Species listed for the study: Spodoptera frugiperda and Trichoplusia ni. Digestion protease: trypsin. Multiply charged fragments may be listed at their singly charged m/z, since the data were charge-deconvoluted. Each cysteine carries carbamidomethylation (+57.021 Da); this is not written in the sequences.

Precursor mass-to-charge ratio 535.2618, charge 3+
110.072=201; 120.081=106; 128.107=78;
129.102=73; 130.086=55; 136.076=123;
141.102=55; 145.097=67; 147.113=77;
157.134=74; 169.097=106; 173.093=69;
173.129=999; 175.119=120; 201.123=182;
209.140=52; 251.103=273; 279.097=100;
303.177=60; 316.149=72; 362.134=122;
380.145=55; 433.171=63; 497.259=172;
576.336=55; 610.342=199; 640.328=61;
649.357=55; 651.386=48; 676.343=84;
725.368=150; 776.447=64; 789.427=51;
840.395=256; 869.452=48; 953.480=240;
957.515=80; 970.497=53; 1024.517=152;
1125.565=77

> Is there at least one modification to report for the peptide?
No modifications to list.

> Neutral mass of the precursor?
The neutral mass is 1602.764 Da, from (m/z − 1.00728) × 3.

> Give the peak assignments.
m/z 110.072: H immonium
m/z 136.076: Y immonium
m/z 145.097: internal-TA-CO
m/z 173.093: internal-TA
m/z 173.129: a2
m/z 175.119: y1
m/z 201.123: b2
m/z 251.103: internal-DY-CO
m/z 279.097: internal-DY
m/z 303.177: y3
m/z 316.149: b3
m/z 362.134: internal-DYT-H2O
m/z 380.145: internal-DYT
m/z 497.259: y5
m/z 610.342: y6
m/z 725.368: y7
m/z 840.395: y8
m/z 953.480: y9
m/z 1024.517: y10
m/z 1125.565: y11

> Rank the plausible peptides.
SIDYTALDDIGHGAR, 0.99